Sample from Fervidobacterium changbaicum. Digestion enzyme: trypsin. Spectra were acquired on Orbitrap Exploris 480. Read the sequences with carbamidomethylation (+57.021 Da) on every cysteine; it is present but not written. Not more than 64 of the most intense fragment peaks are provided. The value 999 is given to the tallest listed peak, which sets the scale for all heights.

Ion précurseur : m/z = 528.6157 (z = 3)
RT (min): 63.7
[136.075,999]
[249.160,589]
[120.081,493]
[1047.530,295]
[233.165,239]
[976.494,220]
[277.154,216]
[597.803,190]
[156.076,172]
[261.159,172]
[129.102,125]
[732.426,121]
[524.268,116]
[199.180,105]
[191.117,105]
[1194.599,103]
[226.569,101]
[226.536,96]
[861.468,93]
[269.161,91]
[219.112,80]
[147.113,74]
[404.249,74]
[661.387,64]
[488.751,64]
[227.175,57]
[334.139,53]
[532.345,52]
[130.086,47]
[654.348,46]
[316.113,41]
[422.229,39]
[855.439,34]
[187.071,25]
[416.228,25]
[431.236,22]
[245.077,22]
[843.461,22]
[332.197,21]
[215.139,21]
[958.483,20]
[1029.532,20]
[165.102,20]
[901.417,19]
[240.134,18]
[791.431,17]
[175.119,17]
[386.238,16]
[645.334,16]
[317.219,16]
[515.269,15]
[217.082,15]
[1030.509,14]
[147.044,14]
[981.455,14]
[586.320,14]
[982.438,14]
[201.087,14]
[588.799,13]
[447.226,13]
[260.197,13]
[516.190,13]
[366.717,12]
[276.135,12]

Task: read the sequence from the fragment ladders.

The precursor's neutral mass is 1582.825 Da, given m/z 528.6157 and charge 3+.

y series, read from the C-terminus, beginning at water plus a proton (19.018):
y1 147.113: +128.095 = K
y2 260.197: +113.084 = L/I
y3 317.219: +57.022 = G
y4 404.249: +87.030 = S
y5 532.345: +128.096 = K
y6 661.387: +129.042 = E
y7 732.426: +71.039 = A
y8 861.468: +129.042 = E
y9 976.494: +115.026 = D
y10 1047.530: +71.036 = A
y11 1194.599: +147.069 = F
From the last y ion to the whole peptide (MH+): 389.23 = an unread stretch

Reading, N- to C-terminus: [389.23 Da]FADEAEKSGLK (unresolved stretches are given as masses). Any L could be I.

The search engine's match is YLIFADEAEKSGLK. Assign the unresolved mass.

Gap 389.23 -> YLI (389.231)
The peptide's calculated mass is 1582.824 Da.

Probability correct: 0.99
Annotated peaks: 147.113 = y1 | 260.197 = y2 | 317.219 = y3 | 404.249 = y4 | 532.345 = y5 | 661.387 = y6 | 732.426 = y7 | 366.717 = y7++ | 861.468 = y8 | 431.236 = y8++ | 976.494 = y9 | 488.751 = y9++ | 1047.530 = y10 | 524.268 = y10++ | 1194.599 = y11 | 597.803 = y11++ | 654.348 = y12++ | 277.154 = b2 | 129.102 = y1-H2O | 130.086 = y1-NH3 | 386.238 = y4-H2O | 843.461 = y8-H2O | 422.229 = y8-H2O++ | 958.483 = y9-H2O | 1030.509 = y10-NH3 | 515.269 = y10-H2O++ | 588.799 = y11-H2O++ | 645.334 = y12-H2O++ | 249.160 = a2 | 187.071 = internal AD | 191.117 = internal FA-CO | 199.180 = internal LI-CO | 201.087 = internal EA | 217.082 = internal DE-CO | 219.112 = internal FA | 227.175 = internal LI | 233.165 = internal IF-CO | 245.077 = internal DE | 261.159 = internal IF | 316.113 = internal ADE | 332.197 = internal IFA | 334.139 = internal FAD | 447.226 = internal IFAD | 120.081 = imm(F) | 136.075 = imm(Y)